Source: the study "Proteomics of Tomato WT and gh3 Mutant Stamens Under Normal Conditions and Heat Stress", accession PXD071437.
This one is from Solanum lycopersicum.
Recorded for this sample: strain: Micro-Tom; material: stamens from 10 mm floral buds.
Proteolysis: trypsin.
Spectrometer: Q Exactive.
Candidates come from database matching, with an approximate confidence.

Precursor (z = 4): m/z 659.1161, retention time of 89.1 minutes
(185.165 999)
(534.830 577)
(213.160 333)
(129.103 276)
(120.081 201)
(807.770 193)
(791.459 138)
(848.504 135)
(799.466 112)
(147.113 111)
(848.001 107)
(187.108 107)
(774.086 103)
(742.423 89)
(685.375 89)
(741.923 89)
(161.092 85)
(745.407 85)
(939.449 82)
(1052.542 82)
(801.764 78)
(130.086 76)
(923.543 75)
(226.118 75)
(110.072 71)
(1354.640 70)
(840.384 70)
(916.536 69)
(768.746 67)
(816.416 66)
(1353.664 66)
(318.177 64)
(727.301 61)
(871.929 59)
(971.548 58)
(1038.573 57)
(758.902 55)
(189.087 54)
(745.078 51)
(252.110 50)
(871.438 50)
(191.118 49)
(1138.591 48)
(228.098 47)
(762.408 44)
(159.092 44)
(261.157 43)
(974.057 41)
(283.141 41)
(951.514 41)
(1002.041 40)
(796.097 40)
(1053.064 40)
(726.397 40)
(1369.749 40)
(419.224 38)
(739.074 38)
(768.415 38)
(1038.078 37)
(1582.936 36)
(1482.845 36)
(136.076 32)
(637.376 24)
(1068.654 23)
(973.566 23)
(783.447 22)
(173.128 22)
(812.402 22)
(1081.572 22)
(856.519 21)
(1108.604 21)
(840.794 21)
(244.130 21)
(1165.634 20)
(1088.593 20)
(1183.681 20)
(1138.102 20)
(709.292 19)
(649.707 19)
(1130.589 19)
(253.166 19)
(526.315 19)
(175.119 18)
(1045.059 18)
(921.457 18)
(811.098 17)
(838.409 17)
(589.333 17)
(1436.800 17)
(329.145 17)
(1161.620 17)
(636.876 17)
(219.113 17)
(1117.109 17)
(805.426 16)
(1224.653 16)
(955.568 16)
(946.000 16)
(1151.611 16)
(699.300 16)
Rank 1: LVTSGTENHLVLWDLRPLGLTGNK
Match probability: 0.99
PTMs: none; Theoretical neutral mass: 2632.4337 Da; Precursor mass error: +0.6 ppm; Share of listed intensity explained: 68%; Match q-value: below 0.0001; Protein's organism: Solanum lycopersicum; Precursor neutral mass: 2632.435 Da
Assignments: 147.113 (y1) | 261.157 (y2) | 318.177 (y3) | 419.224 (y4) | 589.333 (y6) | 799.466 (y8) | 955.568 (y9) | 1068.654 (y10) | 534.830 (y10^2) | 1183.681 (y11) | 1369.749 (y12) | 685.375 (y12^2) | 1482.845 (y13) | 741.923 (y13^2) | 791.459 (y14^2) | 848.001 (y15^2) | 916.536 (y16^2) | 973.566 (y17^2) | 1038.078 (y18^2) | 1088.593 (y19^2) | 1117.109 (y20^2) | 745.078 (y20^3) | 774.086 (y21^3) | 807.770 (y22^3) | 840.794 (y23^3) | 213.160 (b2) | 939.449 (b9) | 1052.542 (b10) | 1151.611 (b11) | 739.074 (b20^3) | 129.103 (y1-H2O) | 130.086 (y1-NH3) | 244.130 (y2-NH3) | 526.315 (y10-NH3^2) | 1108.604 (y20-NH3^2) | 921.457 (b9-H2O) | 185.165 (a2) | 161.092 (int(TS-CO)) | 189.087 (int(TS)) | 252.110 (int(NH)) | 110.072 (imm(H)) | 159.092 (imm(W)) | 742.423 (y13^2 13C) | 745.407 (y20^3 13C) | 848.504 (y15^2 13C) | 1038.573 (y18^2 13C)